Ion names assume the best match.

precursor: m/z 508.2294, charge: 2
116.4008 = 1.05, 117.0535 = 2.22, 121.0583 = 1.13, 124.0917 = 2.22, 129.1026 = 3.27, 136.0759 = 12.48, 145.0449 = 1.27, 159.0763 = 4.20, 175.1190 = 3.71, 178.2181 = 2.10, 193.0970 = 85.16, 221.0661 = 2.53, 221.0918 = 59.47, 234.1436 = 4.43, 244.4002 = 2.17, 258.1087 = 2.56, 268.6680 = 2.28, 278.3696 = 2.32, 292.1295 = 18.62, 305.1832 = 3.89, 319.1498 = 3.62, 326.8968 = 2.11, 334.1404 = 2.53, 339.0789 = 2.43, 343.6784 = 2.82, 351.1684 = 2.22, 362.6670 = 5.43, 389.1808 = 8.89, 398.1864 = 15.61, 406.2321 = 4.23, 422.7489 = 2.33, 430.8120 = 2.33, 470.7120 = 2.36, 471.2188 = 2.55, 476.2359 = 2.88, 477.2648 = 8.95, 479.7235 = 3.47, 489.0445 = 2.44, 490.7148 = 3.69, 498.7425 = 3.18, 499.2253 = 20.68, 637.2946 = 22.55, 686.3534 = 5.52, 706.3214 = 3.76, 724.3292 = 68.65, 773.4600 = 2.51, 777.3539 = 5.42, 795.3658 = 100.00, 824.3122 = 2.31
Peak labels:
y1-H2O+ 129.1026
imm. Y 136.0759
internal-AS 159.0763
a2+ 193.0970
b2+ 221.0918
y2+ 234.1436
b3+ 292.1295
y3+ 305.1832
y6++ 319.1498
y7++ 362.6670
y8-H2O++ 389.1808
y8++ 398.1864
y4+ 406.2321
y9-H2O++ 470.7120
y5+ 477.2648
y9++ 479.7235
precursor-H2O++ 499.2253
y6+ 637.2946
y7-H2O+ 706.3214
y7+ 724.3292
y8-H2O+ 777.3539
y8+ 795.3658
Proposed peptides:
* GYASC[+57.0215]ATASK, 99%
Mods: carbamidomethylation on C5 | Chemical formula: C41H66N12O16S | Precursor error: +0.2 ppm | Intensity explained: 87% | Neutral mass: 1014.444 Da | Order not fixed by the main ion series: S9-K10

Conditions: Conditions of this sample: run type: standard. The experiment used HCD for fragmentation. These are synthetic peptides, not a digest.